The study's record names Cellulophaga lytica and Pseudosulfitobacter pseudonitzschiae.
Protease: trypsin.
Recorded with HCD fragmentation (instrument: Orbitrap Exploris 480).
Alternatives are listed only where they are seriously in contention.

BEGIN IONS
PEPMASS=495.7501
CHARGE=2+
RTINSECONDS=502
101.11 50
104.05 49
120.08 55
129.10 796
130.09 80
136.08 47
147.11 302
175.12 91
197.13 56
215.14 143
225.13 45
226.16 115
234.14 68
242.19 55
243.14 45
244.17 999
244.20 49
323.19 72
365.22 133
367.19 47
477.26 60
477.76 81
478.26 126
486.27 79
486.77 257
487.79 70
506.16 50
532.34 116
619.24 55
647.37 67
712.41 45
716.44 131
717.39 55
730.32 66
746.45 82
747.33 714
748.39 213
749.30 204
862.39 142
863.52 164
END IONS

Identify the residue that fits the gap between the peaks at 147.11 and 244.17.
A gap of 97.06 fits proline (P), residue mass 97.05.

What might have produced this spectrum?
KLGMSDDPK (prob. 99%)

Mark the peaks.
101.11 (a1); 104.05 (immonium M); 129.10 (y1-H2O); 130.09 (y1-NH3); 147.11 (y1); 226.16 (y2-H2O); 242.19 (b2); 244.17 (y2); 730.32 (b7-NH3); 747.33 (b7); 749.30 (y7); 862.39 (y8)

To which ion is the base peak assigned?
It is y2 at m/z 244.17: the last 2 residues (PK), charge 1+.

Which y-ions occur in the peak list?
y1, y2, y7 and y8.

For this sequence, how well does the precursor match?
Calc. m/z 495.7499, error +0.5 ppm.

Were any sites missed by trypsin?
Missed after K1; count 1.